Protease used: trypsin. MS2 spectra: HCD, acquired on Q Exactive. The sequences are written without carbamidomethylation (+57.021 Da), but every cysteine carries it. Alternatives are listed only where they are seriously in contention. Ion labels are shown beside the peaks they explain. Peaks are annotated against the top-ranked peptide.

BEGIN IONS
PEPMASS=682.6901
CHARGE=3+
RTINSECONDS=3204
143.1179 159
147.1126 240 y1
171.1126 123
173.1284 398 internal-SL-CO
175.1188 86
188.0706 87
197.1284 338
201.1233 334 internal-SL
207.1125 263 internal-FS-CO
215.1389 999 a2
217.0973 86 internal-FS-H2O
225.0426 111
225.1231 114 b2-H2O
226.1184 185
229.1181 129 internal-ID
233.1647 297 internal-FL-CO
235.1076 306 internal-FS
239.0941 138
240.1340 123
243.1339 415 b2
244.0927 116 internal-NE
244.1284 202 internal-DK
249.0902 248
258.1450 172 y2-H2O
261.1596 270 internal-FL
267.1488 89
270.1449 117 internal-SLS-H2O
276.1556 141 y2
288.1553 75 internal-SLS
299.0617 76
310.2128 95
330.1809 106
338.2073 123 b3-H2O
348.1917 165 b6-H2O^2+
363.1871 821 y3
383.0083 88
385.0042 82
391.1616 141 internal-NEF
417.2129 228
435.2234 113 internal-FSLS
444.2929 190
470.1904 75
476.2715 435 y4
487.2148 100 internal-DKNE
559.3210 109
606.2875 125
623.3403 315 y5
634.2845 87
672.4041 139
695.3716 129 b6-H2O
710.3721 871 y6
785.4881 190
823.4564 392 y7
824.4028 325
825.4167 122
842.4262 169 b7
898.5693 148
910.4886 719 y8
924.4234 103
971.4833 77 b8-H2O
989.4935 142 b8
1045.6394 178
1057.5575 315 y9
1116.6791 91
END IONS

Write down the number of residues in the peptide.
17 residues long.

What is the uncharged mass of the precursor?
Mass (neutral) 2045.048 Da, computed as (m/z − 1.00728) × 3.

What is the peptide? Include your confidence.
* ELIDKNEFFSLSFLSEK, probability 0.99

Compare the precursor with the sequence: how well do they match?
m/z (calc) = 682.6859; error = +6.2 ppm.

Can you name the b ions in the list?
b2, b7 and b8.